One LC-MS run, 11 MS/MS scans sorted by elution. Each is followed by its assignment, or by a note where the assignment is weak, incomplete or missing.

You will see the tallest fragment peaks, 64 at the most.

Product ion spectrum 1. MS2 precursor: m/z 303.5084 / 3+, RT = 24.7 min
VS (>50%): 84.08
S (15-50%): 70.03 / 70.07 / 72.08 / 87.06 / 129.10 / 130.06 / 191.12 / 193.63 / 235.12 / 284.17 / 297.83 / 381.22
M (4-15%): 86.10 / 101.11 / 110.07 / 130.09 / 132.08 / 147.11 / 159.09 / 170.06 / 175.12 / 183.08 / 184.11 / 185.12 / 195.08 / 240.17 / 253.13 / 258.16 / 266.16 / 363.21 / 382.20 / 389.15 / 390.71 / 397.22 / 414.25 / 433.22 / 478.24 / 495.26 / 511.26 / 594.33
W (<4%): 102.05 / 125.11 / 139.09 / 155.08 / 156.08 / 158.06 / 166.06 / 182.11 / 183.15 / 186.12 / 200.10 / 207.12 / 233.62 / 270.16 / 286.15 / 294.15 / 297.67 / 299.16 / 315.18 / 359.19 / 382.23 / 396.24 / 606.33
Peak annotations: 70.07 = Imm-P, 72.08 = Imm-V, 84.08 = Imm-K-NH3, 87.06 = Imm-N, 101.11 = a1, 110.07 = Imm-H, 129.10 = y1-H2O, 130.09 = y1-NH3, 147.11 = y1, 159.09 = Imm-W, 191.12 = y3^2, 207.12 = internal PH-CO, 235.12 = internal PH, 258.16 = internal WV-CO, 266.16 = y2-H2O, 284.17 = y2, 286.15 = internal WV, 297.67 = y5^2, 297.83 = p-NH3^3, 315.18 = b2, 363.21 = y3-H2O, 381.22 = y3, 382.20 = y6-NH3^2, 390.71 = y6^2, 396.24 = b3-H2O, 397.22 = b3-NH3, 414.25 = b3, 478.24 = y4-NH3, 495.26 = y4, 511.26 = b4-NH3, 594.33 = y5
Sequence: KWVNPHK
Assignment confidence: firm, 99%
Theoretical neutral mass: 907.5028 Da
Explained intensity: 71%
Source protein: Glucose-6-phosphate 1-dehydrogenase (G6PD, P11413)
Protein's organism: Homo sapiens

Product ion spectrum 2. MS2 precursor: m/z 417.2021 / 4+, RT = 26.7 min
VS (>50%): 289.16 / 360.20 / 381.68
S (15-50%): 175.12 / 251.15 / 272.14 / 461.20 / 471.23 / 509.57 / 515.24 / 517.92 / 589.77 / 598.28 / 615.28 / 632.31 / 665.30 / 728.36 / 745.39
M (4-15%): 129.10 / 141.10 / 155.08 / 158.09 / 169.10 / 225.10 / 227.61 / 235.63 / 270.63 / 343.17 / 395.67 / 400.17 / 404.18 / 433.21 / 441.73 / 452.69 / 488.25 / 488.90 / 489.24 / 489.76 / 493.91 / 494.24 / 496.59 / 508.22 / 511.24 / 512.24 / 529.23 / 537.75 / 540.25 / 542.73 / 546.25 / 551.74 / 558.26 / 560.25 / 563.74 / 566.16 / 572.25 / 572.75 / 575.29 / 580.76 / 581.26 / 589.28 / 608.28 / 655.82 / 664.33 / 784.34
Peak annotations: 158.09 = y1-NH3, 175.12 = y1, 225.10 = internal SH, 251.15 = internal LH, 272.14 = y2-NH3, 289.16 = y2, 343.17 = y3-NH3, 360.20 = y3, 433.21 = y8-NH3^2, 441.73 = y8^2, 452.69 = b8-NH3^2, 461.20 = b8^2, 471.23 = y4-NH3, 488.25 = y4, 488.90 = y13^3, 489.24 = y13^3 13C, 489.76 = y9-NH3^2, 517.92 = y14^3, 546.25 = b10^2, 558.26 = y5-NH3, 575.29 = y5, 580.76 = b11-H2O^2, 581.26 = b11-NH3^2, 589.77 = b11^2, 615.28 = y6-NH3, 632.31 = y6, 655.82 = y12-NH3^2, 664.33 = y12^2, 728.36 = y7-NH3, 745.39 = y7, 784.34 = b7
Sequence: NSHM[+15.9949]NALHLGSQANR
Assignment confidence: firm, 98%
Theoretical neutral mass: 1664.7801 Da
Explained intensity: 61%
Source protein: Glucose-6-phosphate 1-dehydrogenase (G6PD, P11413)
Protein's organism: Homo sapiens

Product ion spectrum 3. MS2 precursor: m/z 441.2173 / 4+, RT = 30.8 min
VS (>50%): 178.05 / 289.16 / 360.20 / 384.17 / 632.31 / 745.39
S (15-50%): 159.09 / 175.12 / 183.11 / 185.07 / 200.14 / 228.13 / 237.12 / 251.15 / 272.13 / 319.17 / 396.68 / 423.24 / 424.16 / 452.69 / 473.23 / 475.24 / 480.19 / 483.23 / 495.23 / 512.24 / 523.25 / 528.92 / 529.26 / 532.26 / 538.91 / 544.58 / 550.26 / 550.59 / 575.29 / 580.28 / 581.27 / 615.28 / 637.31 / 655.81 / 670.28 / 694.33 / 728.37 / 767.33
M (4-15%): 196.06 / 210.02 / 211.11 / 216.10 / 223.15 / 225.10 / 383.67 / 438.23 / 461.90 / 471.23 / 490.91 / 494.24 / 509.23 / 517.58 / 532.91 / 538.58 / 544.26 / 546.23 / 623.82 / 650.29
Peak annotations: 175.12 = y1, 200.14 = a2, 211.11 = b2-NH3, 216.10 = internal SQ, 223.15 = internal LH-CO, 225.10 = internal SH, 228.13 = b2, 251.15 = internal LH, 272.13 = y2-NH3, 289.16 = y2, 360.20 = y3, 471.23 = y4-NH3, 483.23 = y13^3, 509.23 = b9^2, 512.24 = y14^3, 550.26 = y15^3, 550.59 = y15^3 13C, 575.29 = y5, 615.28 = y6-NH3, 623.82 = y12-CH4SO^2, 632.31 = y6, 655.81 = y12^2, 728.37 = y7-NH3, 745.39 = y7
Sequence: LNSHM[+15.9949]N[-17.0265]ALHLGSQANR
Assignment confidence: tentative, 60%
Lower-ranked matches: LN[-17.0265]SHM[+15.9949]NALHLGSQANR (speculative, 5%)
Too few site-determining ions to place the modification firmly.

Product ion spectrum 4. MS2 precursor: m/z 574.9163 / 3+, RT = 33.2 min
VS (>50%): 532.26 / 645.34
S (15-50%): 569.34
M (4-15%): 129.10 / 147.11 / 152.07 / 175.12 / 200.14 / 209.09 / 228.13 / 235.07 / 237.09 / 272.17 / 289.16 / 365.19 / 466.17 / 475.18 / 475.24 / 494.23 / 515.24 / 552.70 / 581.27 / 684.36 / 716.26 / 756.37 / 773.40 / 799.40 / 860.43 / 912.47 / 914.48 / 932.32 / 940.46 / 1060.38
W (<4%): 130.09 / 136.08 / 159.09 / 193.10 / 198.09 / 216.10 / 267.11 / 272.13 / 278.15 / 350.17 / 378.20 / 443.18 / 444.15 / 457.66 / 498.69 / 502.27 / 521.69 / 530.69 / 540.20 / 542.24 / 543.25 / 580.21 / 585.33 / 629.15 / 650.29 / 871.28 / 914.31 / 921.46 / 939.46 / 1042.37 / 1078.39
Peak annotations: 159.09 = Imm-W, 175.12 = y1, 198.09 = internal SQ-H2O, 200.14 = a2, 216.10 = internal SQ, 228.13 = b2, 267.11 = internal HE, 272.13 = y2-NH3, 289.16 = y2, 365.19 = b3, 475.24 = y3, 494.23 = b4, 515.24 = y4-NH3, 530.69 = b9-H2O^2, 532.26 = y4, 581.27 = b5, 645.34 = y5, 756.37 = y6-NH3, 773.40 = y6, 860.43 = y7, 932.32 = b8-H2O, 1060.38 = b9-H2O, 1078.39 = b9
Sequence: NIHESC[+47.9847]MSQIGWNR
Assignment confidence: good, 90%
Theoretical neutral mass: 1721.7250 Da
Explained intensity: 56%
Source protein: Glucose-6-phosphate 1-dehydrogenase (G6PD, P11413)
Protein's organism: Homo sapiens

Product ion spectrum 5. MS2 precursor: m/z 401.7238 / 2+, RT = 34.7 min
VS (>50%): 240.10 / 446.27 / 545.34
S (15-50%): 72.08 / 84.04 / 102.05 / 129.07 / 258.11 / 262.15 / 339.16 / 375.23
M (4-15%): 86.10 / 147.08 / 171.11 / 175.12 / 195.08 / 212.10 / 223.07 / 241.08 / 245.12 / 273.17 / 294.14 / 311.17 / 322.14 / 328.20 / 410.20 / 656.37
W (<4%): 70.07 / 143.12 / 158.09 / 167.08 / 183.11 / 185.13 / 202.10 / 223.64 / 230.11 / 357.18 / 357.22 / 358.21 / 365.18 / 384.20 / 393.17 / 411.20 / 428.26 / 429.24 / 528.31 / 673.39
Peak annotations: 72.08 = Imm-V, 84.04 = Imm-E-H2O, 86.10 = Imm-L/I, 102.05 = a1, 143.12 = internal VA-CO, 158.09 = y1-NH3, 171.11 = internal VA, 175.12 = y1, 185.13 = internal AL, 223.64 = y4^2, 230.11 = a2, 240.10 = b2-H2O, 241.08 = b2-NH3, 245.12 = y2-NH3, 258.11 = b2, 262.15 = y2, 273.17 = y5^2, 328.20 = y6-H2O^2, 339.16 = b3-H2O, 357.18 = b3, 357.22 = y3-H2O, 358.21 = y3-NH3, 375.23 = y3, 410.20 = b4-H2O, 428.26 = y4-H2O, 429.24 = y4-NH3, 446.27 = y4, 528.31 = y5-NH3, 545.34 = y5, 656.37 = y6-NH3, 673.39 = y6
Sequence: EQVALSR
Assignment confidence: firm, 99%
Theoretical neutral mass: 801.4345 Da
Explained intensity: 84%
Source protein: Glucose-6-phosphate 1-dehydrogenase (G6PD, P11413)
Protein's organism: Homo sapiens

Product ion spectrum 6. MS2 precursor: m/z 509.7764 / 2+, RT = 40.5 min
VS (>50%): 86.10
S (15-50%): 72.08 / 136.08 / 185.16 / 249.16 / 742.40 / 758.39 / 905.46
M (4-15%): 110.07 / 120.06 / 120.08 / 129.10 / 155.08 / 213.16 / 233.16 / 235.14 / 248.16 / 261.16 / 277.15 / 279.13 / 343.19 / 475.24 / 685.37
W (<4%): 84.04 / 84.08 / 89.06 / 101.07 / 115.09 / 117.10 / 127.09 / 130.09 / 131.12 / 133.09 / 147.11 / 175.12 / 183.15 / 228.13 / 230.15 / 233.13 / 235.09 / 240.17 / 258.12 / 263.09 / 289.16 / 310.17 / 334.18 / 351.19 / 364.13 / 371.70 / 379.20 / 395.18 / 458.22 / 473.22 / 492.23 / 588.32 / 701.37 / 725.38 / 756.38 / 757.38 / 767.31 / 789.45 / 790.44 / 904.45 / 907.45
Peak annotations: no ion series assigned
Sequence: no reliable match

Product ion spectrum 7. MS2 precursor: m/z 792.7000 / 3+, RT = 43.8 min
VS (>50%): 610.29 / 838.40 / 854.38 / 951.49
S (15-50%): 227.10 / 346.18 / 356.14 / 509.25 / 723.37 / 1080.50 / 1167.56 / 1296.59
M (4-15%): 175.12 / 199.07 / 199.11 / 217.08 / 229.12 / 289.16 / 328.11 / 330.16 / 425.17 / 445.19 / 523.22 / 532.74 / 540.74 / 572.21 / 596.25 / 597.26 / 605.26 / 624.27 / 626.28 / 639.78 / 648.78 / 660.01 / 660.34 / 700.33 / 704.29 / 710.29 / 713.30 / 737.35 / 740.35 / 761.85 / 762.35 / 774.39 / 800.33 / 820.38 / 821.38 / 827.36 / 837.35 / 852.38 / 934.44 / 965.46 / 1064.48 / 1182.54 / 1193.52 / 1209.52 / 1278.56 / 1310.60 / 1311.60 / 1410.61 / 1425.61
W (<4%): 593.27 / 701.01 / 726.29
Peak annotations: 175.12 = y1, 199.07 = internal ES-H2O, 199.11 = internal PE-CO, 217.08 = internal ES, 227.10 = internal PE, 229.12 = internal LD, 289.16 = y2, 330.16 = internal SEL, 346.18 = y3, 356.14 = internal PEE, 445.19 = internal SELD, 509.25 = y4, 540.74 = b9^2, 572.21 = internal PEESE, 593.27 = b5, 596.25 = b10-H2O^2, 605.26 = b10^2, 610.29 = y5, 639.78 = b11-H2O^2, 648.78 = b11^2, 704.29 = b12-H2O^2, 713.30 = b12^2, 723.37 = y6, 726.29 = internal P[+15.9949]GM[+15.9949]FFN, 740.35 = b6, 761.85 = y13^2, 820.38 = y7-H2O, 821.38 = y7-NH3, 827.36 = b14^2, 837.35 = b7-NH3, 838.40 = y7, 854.38 = b7, 951.49 = y8, 1167.56 = y10, 1209.52 = b10, 1296.59 = y11, 1425.61 = b12
Sequence: KP[+15.9949]GM[+15.9949]FFNPEESELDLTYGNR
Assignment confidence: fair, 70%

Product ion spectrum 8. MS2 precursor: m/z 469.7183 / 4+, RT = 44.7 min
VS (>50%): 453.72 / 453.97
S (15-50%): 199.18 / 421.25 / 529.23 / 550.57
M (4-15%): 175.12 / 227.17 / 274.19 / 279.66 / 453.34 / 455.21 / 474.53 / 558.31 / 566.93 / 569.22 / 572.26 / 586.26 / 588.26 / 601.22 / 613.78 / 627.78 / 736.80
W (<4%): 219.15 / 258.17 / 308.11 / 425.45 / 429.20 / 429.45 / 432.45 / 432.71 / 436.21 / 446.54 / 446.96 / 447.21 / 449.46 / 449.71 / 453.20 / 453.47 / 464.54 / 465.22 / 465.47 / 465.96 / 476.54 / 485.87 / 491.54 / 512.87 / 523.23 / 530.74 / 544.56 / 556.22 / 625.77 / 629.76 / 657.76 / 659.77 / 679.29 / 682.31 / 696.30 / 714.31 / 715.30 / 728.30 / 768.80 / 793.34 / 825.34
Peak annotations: 175.12 = y1, 199.18 = a2, 227.17 = b2, 274.19 = y2, 279.66 = y4^2, 421.25 = y3, 453.72 = p-CH4SO^4, 453.97 = p-CH4SO^4 13C, 465.22 = p-H2O^4, 465.47 = p-NH3^4, 512.87 = y12^3, 550.57 = y13^3, 558.31 = y4, 588.26 = y14^3, 728.30 = b12^2, 736.80 = y12-CH4SO^2, 768.80 = y12^2, 793.34 = y13-CH4SO^2, 825.34 = y13^2
Sequence: LILDVFC[+57.0215]GSQM[+15.9949]HFVR, carrying a calcium ion in place of two protons (+37.947 Da) at an undetermined site
Assignment confidence: good, 90%
Source protein: Glucose-6-phosphate 1-dehydrogenase (G6PD, P11413)
Protein's organism: Homo sapiens

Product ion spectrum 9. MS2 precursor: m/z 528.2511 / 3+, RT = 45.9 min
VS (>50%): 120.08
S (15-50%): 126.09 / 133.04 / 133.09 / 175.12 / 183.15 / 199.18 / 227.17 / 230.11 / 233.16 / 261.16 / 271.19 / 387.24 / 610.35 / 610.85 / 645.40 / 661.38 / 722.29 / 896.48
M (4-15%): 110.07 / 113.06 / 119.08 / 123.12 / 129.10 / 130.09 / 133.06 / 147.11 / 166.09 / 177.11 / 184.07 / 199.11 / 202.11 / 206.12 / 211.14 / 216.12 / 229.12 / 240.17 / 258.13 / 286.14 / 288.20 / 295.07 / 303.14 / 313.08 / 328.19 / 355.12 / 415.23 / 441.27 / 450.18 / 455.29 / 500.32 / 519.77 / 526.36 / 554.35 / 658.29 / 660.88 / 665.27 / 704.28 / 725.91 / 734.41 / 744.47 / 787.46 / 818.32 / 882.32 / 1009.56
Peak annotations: 110.07 = Imm-H, 120.08 = Imm-F, 133.04 = Imm-C(cam), 166.09 = y1, 199.18 = a2, 227.17 = b2, 303.14 = y2, 328.19 = internal LDV, 441.27 = internal ILDV, 450.18 = y3, 455.29 = b4, 526.36 = a5, 554.35 = b5, 658.29 = y6-CH4SO, 665.27 = y5, 704.28 = y6-H2O, 722.29 = y6, 818.32 = y7-CH4SO, 882.32 = y7
Sequence: LILDVFC[+57.0215]GSQM[+15.9949]HF
Assignment confidence: firm, 99%
Theoretical neutral mass: 1581.7320 Da
Explained intensity: 36%
Source protein: Glucose-6-phosphate 1-dehydrogenase (G6PD, P11413)
Protein's organism: Homo sapiens

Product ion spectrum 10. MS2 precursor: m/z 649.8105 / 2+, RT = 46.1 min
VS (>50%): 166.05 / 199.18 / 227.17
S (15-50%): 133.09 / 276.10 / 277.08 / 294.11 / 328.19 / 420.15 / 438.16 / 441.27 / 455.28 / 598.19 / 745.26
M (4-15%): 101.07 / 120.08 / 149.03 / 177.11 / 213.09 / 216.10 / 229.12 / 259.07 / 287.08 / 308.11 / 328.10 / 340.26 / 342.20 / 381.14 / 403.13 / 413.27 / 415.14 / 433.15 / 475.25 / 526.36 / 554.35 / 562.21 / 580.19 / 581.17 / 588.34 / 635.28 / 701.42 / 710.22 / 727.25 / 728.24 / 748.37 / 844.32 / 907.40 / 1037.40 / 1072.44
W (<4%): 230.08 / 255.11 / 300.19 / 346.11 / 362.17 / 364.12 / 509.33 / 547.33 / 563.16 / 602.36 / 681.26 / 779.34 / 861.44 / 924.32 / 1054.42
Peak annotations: 101.07 = Imm-Q, 120.08 = Imm-F, 166.05 = y1, 199.18 = a2, 216.10 = internal SQ, 227.17 = b2, 229.12 = internal LD, 276.10 = y2-H2O, 277.08 = y2-NH3, 294.11 = y2, 308.11 = internal FC[+57.0215], 328.19 = internal LDV, 340.26 = b3, 342.20 = internal ILD, 362.17 = internal DVF, 364.12 = y3-NH3, 381.14 = y3, 420.15 = y4-H2O, 433.15 = internal C[+57.0215]GSQ, 438.16 = y4, 441.27 = internal ILDV, 455.28 = b4, 475.25 = internal LDVF, 526.36 = a5, 554.35 = b5, 581.17 = y5-NH3, 598.19 = y5, 681.26 = y6-CH4SO, 701.42 = b6, 727.25 = y6-H2O, 728.24 = y6-NH3, 745.26 = y6, 844.32 = y7, 861.44 = b7, 1054.42 = y9-H2O, 1072.44 = y9
Sequence: LILDVFC[+57.0215]GSQM[+15.9949]
Assignment confidence: firm, 99%
Theoretical neutral mass: 1297.6046 Da
Explained intensity: 81%
Source protein: Glucose-6-phosphate 1-dehydrogenase (G6PD, P11413)
Protein's organism: Homo sapiens

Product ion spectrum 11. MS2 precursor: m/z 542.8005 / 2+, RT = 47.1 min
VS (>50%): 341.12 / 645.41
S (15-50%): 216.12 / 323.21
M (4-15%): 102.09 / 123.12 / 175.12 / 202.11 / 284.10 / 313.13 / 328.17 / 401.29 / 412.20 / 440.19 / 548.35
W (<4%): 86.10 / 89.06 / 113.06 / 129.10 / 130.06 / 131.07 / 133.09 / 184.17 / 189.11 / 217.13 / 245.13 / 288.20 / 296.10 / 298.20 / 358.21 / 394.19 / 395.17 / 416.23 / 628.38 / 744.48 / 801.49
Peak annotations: 86.10 = Imm-L/I, 175.12 = y1, 217.13 = internal PF-CO, 245.13 = internal PF, 284.10 = b2, 288.20 = y2, 313.13 = a3, 323.21 = y5^2, 341.12 = b3, 358.21 = internal PFI, 401.29 = y3, 412.20 = a4, 440.19 = b4, 548.35 = y4, 628.38 = y5-NH3, 645.41 = y5, 744.48 = y6, 801.49 = y7
Sequence: WD[-18.0106]GVPFILR
Assignment confidence: good, 85%
Theoretical neutral mass: 1083.5866 Da
Explained intensity: 77%
Source protein: Glucose-6-phosphate 1-dehydrogenase (G6PD, P11413)
Protein's organism: Homo sapiens

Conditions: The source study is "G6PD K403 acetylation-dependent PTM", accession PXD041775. Material from Homo sapiens was analysed. Anti-Flag immunoprecipitation of G6PD, SDS-PAGE band excision, DTT/iodoacetamide, in-gel trypsin digestion, C18 desalting; nano reversed-phase LC (Reprosil, 60 min gradient), Q Exactive Plus positive mode, top-10 HCD. The digestion used trypsin. Frag. method: HCD.